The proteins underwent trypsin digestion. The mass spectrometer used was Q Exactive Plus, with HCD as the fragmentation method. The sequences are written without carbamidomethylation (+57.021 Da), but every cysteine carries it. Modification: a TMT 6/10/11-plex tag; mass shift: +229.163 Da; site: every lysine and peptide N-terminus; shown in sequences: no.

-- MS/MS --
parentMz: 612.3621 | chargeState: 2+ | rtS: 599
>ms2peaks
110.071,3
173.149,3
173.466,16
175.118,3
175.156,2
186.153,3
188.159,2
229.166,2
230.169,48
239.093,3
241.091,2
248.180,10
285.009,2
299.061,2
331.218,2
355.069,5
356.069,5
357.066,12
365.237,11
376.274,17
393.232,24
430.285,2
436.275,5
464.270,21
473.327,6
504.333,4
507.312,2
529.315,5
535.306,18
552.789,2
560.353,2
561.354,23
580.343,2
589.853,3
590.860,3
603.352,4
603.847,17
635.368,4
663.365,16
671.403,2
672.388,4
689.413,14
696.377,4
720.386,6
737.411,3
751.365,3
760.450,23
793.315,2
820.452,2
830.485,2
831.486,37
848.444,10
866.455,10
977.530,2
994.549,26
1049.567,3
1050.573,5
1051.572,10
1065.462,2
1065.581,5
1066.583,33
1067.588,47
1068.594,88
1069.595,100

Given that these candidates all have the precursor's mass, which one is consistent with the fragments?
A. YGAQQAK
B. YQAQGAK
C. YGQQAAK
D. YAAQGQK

D (YAAQGQK). Ion types: b and y; matched: 4 for A, 6 for B, 4 for C and 12 for D.

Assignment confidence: 99%
Fragment ions: 376.27 = y1 | 504.33 = y2 | 561.35 = y3 | 689.41 = y4 | 760.45 = y5 | 831.49 = y6 | 393.23 = b1 | 464.27 = b2 | 535.31 = b3 | 663.37 = b4 | 720.39 = b5 | 848.44 = b6 | 671.40 = y4-H2O | 672.39 = y4-NH3 | 365.24 = a1 | 436.28 = a2 | 507.31 = a3 | 635.37 = a4 | 820.45 = a6 | 603.35 = precursor-H2O++ | 603.85 = precursor-NH3++ | 230.17 = whole tag